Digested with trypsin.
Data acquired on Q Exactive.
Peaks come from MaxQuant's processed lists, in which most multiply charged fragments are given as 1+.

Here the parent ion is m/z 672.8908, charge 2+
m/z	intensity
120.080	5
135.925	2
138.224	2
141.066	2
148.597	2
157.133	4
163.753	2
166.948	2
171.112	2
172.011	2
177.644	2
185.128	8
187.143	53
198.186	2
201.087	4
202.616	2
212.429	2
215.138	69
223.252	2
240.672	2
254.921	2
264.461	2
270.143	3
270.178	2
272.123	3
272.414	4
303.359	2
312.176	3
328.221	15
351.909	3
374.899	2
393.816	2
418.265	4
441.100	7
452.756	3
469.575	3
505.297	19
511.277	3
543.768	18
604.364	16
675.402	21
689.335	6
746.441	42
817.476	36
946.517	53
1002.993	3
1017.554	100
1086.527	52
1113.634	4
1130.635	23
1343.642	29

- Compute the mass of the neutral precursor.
  Computed: 1343.767 Da. Method: (m/z − 1.00728) × 2.

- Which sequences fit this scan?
  TLIAEAAAVSTVAK - 99%

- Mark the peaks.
  y(11) at 1017.554 | b(2) at 215.138 | y(10) at 946.517 | a(2) at 187.143 | y(8) at 746.441 | y(9) at 817.476 | y(12) at 1130.635 | y(7) at 675.402 | y(5) at 505.297 | y(6) at 604.364 | b(3) at 328.221 | internal-IA at 185.128 | y(4) at 418.265 | internal-IA-CO at 157.133 | internal-AE at 201.087 | internal-AEA at 272.123 | internal-AV at 171.112

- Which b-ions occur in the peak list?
  b2 and b3.

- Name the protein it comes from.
  DExH-box ATP-dependent RNA helicase DExH15 chloroplastic (ISE2, B9DFG3), residues 183 to 196; it is shared, with other genes numbering 3.

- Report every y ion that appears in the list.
  y4, y5, y6, y7, y8, y9, y10, y11 and y12.

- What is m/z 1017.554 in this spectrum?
  The ion y(11) gives the peak at m/z 1017.554; it corresponds to the last 11 residues (AEAAAVSTVAK), charge 1+.